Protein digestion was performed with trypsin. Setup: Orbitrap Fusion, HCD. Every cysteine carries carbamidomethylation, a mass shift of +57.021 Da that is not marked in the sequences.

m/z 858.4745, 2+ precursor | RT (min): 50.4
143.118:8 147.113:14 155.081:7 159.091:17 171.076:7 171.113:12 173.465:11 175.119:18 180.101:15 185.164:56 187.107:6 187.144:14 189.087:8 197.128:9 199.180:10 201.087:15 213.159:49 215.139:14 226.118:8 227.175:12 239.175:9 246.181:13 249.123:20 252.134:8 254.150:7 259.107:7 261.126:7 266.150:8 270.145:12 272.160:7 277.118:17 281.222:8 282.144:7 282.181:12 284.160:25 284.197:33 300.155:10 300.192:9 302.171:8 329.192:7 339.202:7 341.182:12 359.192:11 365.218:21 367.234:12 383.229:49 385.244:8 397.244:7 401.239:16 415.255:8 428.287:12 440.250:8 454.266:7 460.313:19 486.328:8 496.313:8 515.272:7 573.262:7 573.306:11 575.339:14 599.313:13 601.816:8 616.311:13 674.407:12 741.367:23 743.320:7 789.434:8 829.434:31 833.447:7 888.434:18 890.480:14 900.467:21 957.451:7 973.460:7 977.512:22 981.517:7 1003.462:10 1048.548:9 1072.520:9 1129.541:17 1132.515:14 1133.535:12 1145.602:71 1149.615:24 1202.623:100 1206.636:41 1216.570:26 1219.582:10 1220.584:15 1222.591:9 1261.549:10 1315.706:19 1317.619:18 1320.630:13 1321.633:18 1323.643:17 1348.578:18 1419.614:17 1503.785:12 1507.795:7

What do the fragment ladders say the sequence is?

Precursor m/z = 858.4745, charge = 2+, neutral mass = 1714.934 Da.

y series (read from the C-terminus; start 19.018, water plus a proton):
y1 147.113: +128.095 = K
y2 246.181: +99.068 = V
y4 460.313: +214.132 = a gap that could be L/I + T
y5 575.339: +115.026 = D
y6 674.407: +99.068 = V
y7 789.434: +115.027 = D
y8 890.480: +101.046 = T
y9 977.512: +87.032 = S
y10 1048.548: +71.036 = A
y11 1145.602: +97.054 = P
y12 1202.623: +57.021 = G
y13 1315.706: +113.083 = L/I
y15 1503.785: +188.079 = a gap that could be G + M, or S + T
Intact peptide (MH+) less the final y ion: 212.16 = a gap that could be L/I + V

Reading from the N-terminal end, the b series starts at a proton (1.007):
b2 213.159: +212.152 = a gap that could be L/I + V
b3 300.192: +87.033 = S
b4 401.239: +101.047 = T

Together the steps give [212.152]STLGPASTDVD[214.132]VK, with each open stretch written as its mass. Each L may be isoleucine.

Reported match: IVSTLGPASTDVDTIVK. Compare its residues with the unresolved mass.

- IV: calculated 212.152, observed 212.152
- TI: calculated 214.132, observed 214.132
The whole peptide comes to 1714.935 Da, against 1714.934 measured.

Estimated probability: 99%
Assignments: y1 (147.11); y2 (246.18); y4 (460.31); y5 (575.34); y6 (674.41); y7 (789.43); y8 (890.48); y9 (977.51); y10 (1048.55); y11 (1145.60); y11^2 (573.31); y12 (1202.62); y12^2 (601.82); y13 (1315.71); y15 (1503.79); b2 (213.16); b3 (300.19); b4 (401.24); b3-H2O (282.18); b4-H2O (383.23); b5-H2O (496.31); a2 (185.16); int(GPA) (226.12); int(TLG-H2O) (254.15); int(TLG) (272.16); int(STL-H2O) (284.16); int(STL) (302.17); int(LGPA) (339.20); int(STLG) (359.19)